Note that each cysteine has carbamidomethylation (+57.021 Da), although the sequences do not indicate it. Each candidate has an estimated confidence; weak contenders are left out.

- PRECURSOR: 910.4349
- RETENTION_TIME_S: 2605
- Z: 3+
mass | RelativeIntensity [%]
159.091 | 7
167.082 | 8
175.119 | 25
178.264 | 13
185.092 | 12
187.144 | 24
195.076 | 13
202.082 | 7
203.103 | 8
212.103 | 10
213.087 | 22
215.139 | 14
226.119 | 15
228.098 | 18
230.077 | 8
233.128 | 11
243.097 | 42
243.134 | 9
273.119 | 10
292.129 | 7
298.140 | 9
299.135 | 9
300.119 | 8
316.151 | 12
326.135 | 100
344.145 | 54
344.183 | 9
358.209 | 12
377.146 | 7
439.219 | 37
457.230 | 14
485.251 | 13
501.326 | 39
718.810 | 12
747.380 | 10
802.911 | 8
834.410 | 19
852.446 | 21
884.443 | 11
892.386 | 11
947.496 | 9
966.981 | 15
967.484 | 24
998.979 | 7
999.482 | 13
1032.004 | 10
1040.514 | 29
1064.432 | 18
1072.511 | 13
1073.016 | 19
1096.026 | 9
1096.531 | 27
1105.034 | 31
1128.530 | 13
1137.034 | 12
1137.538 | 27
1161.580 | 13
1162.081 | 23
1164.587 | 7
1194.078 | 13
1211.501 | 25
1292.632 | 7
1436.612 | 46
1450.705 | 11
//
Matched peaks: y1 175.119, b2 243.097, a3 316.151, b3-H2O 326.135, b3 344.145, internal ETL 344.183, internal FND 377.146, y7(2+) 439.219, b4 457.230, y4 501.326, y15-CH4SO(2+) 852.446, y15(2+) 884.443, y17-CH4SO(2+) 966.981, y17-CH4SO(2+)+i 967.484, y17(2+) 998.979, y17(2+)+i 999.482, y18-CH4SO(2+) 1040.514, y18(2+) 1072.511, y18(2+)+i 1073.016, y19-CH4SO(2+) 1105.034, y19-NH3(2+) 1128.530, y19(2+) 1137.034, y19(2+)+i 1137.538
Peptide call: [Acetyl]-AETLEFNDVYQEVKGSM[Oxidation]NDGRLR [0.90]
Modified residues: acetylation on the N-terminus and oxidation on M17; Chemical formula: C115H181N33O42S; Calculated monoisotopic mass: 2728.2763 Da; Error: +2.4 ppm; Explained intensity: 51%; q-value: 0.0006; Precursor neutral mass: 2728.283 Da; Residues whose order the peaks leave open: A1-E2, N7-D8, V9-S16, M17-D19, G20-L22

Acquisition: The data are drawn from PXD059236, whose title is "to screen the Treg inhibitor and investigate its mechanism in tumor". The sample was taken from Homo sapiens. Recorded for this sample: strain: HEK293T expressing RUNX1-Clu-Myc; genotype: overexpression of RUNX1-Clu-Myc; treatment: MG132 then Lanatoside C; dose: MG132 5 µM; time: MG132 1 h, then Lanatoside C 6 h. Proteins were proteolysed with trypsin. Acquired on Orbitrap Fusion Lumos with HCD.